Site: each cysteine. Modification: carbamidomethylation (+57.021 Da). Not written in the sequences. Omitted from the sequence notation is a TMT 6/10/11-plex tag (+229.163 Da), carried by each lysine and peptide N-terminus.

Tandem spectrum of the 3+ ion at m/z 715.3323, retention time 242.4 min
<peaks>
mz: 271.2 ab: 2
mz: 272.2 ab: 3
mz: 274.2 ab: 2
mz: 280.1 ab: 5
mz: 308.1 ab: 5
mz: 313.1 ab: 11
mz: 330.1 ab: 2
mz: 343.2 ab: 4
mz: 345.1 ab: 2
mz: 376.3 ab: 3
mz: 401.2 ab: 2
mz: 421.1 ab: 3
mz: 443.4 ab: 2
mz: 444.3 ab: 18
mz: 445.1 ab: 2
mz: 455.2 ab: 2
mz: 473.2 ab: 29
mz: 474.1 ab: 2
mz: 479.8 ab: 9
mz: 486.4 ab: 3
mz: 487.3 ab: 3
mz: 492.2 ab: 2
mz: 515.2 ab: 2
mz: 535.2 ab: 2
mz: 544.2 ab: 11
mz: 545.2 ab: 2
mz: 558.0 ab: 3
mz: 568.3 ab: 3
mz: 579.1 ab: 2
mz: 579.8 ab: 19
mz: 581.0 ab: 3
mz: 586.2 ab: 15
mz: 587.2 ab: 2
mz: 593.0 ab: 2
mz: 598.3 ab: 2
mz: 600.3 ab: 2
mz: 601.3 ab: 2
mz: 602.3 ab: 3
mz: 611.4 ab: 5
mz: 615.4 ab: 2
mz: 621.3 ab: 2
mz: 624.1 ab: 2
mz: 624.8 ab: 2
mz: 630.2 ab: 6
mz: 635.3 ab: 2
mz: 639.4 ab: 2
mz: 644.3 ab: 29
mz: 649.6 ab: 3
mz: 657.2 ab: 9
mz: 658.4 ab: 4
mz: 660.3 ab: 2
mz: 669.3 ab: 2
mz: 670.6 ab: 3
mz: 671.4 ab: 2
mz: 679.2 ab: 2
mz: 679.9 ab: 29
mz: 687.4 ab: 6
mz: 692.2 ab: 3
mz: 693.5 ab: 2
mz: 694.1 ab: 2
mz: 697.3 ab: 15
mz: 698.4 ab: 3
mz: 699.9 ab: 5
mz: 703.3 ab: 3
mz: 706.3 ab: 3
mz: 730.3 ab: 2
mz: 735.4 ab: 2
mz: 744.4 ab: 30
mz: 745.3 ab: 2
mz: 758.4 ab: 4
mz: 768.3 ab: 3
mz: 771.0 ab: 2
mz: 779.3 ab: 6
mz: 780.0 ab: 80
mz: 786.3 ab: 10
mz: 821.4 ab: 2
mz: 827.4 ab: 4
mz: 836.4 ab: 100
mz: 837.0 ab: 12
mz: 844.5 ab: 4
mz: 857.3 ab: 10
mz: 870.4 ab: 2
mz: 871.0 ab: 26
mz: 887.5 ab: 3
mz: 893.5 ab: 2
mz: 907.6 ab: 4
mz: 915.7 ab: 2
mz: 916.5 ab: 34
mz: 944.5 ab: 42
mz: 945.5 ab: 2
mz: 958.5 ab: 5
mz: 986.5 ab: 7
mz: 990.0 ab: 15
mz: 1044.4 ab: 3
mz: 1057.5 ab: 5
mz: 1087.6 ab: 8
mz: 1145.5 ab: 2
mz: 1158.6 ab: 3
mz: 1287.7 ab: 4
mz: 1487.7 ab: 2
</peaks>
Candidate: LTPGCEAEAEAEAICFF, probability 0.90
Modified residues: only the fixed ones
Calculated mass: 2142.9805 Da
Precursor error: -2.5 ppm
Explained intensity: 67%
Species: Rattus norvegicus
Specificity: one end was not made by the enzyme
Fragment annotation:
m/z 836.4: b14++
m/z 780.0: b13++
m/z 916.5: b15++
m/z 744.4: b12++
m/z 679.9: b11++
m/z 473.2: y3
m/z 644.3: b10++
m/z 579.8: b9++
m/z 444.3: b2
m/z 990.0: b16++
m/z 586.2: y4
m/z 313.1: y2
m/z 544.2: b8++
m/z 786.3: y6
m/z 857.3: y7
m/z 657.2: y5
m/z 479.8: b7++
m/z 1087.6: b8
m/z 986.5: y8
m/z 1057.5: y9
m/z 958.5: b7
m/z 1287.7: b10
m/z 658.4: y5 isotope
m/z 827.4: b14-H2O++
m/z 343.2: b1
m/z 758.4: b5
m/z 568.3: y4-H2O
m/z 1158.6: b9
m/z 887.5: b6
m/z 768.3: y6-H2O
m/z 598.3: b4
m/z 635.3: b10-H2O++
m/z 455.2: y3-H2O
m/z 587.2: y4 isotope
m/z 474.1: y3 isotope
m/z 1487.7: b12

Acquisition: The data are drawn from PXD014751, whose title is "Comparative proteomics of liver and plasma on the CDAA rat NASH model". The material is from Rattus norvegicus. Sample conditions: strain: Han Wistar (RjHan:WI); time: 12 weeks on diet; diet: CDAA and CSAA animals mixed in one TMT plex. Proteolysis was carried out with trypsin. How were the spectra acquired? On Orbitrap Fusion Lumos, using CID. MS2 resolution: low (0.5 m/z tolerance).